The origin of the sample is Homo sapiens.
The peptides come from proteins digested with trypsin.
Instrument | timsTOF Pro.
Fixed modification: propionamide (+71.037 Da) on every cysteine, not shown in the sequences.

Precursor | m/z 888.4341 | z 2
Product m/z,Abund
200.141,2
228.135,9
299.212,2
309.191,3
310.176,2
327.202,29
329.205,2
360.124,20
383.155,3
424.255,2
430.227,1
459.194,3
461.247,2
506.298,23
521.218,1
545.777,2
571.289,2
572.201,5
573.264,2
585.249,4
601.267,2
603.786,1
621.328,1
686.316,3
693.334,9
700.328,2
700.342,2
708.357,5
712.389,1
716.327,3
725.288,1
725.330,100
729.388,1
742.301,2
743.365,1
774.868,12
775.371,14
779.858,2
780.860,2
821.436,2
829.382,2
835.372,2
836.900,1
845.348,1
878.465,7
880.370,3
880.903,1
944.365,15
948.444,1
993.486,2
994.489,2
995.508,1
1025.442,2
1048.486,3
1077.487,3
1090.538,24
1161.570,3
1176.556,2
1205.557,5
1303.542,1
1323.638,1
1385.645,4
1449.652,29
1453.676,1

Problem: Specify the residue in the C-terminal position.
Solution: The residue is lysine (K).

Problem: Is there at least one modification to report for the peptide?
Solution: Yes. To report: oxidation on M5 and deamidation on N8.

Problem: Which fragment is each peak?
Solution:
200.141 a2
228.135 b2
299.212 a3
309.191 b3-H2O
310.176 b3-NH3
327.202 b3
360.124 int. PM(ox)D
424.255 b4
506.298 y4
545.777 y10^2
571.289 b5
572.201 int. PM(ox)DPN(deam)
585.249 int. PN(deam)GLSD
621.328 y5
686.316 b6
693.334 y13-CH4SO^2
708.357 y6
716.327 y13-H2O^2
725.330 y13^2
774.868 y14^2
775.371 y14^2 iso1
821.436 y7
878.465 y8
880.370 b8-H2O
993.486 y9
994.489 y9 iso1
1090.538 y10
1205.557 y11
1449.652 y13

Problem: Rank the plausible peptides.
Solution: NLVPM(ox)DPN(deam)GLSDPYVK
Confidence in the match: 0.98

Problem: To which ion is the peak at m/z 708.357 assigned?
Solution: What appears at m/z 708.357 is y6, namely the last 6 residues (SDPYVK), charge 1+.